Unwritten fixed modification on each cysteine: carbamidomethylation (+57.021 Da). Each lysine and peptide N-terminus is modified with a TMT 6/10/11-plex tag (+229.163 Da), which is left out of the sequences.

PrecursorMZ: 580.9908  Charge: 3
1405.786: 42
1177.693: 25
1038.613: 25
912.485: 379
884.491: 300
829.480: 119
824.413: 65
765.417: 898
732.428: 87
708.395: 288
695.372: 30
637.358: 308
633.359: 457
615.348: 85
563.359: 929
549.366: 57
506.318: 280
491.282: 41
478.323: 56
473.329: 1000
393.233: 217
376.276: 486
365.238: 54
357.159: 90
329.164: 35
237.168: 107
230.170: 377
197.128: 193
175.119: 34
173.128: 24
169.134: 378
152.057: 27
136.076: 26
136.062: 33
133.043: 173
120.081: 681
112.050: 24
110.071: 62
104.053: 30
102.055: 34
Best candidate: YIMAGFPVCPK
Reliability: high
Modified residues: only the fixed ones | Chemical formula: C76[13C]8H131N15[15N]2O18S2 | Precursor mass error: -0.2 ppm | Intensity explained: 83% | Protein: 2',5'-phosphodiesterase 12 (PDE12, Q6L8Q7) | Residues: 172-182 | Protein's organism: Homo sapiens | Neutral mass: 1739.951 Da
Explained peaks: 376.276 [y1], 473.329 [y2], 237.168 [y2++], 633.359 [y3], 732.428 [y4], 829.480 [y5], 393.233 [b1], 506.318 [b2], 637.358 [b3], 708.395 [b4], 765.417 [b5], 912.485 [b6], 615.348 [y3-H2O], 365.238 [a1], 478.323 [a2], 884.491 [a6], 169.134 [internal-PV-CO], 197.128 [internal-PV], 357.159 [internal-PVC], 104.053 [Imm-M], 120.081 [Imm-F], 133.043 [Imm-C(cam)], 136.076 [Imm-Y], 230.170 [cleaved tag]

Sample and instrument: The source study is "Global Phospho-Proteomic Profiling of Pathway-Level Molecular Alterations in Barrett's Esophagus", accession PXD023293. Sample: Homo sapiens. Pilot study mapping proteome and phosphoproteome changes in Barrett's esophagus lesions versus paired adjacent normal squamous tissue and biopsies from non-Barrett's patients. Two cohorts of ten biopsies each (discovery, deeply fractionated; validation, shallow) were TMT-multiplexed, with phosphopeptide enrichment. The sample: material: esophageal biopsy; multiplexed: Barrett's esophagus, paired adjacent normal and non-Barrett's control biopsies. The proteins had been digested by trypsin. What were the spectra measured on? Q Exactive HF-X. The software merged each recognised isotope cluster into one peak at charge 1.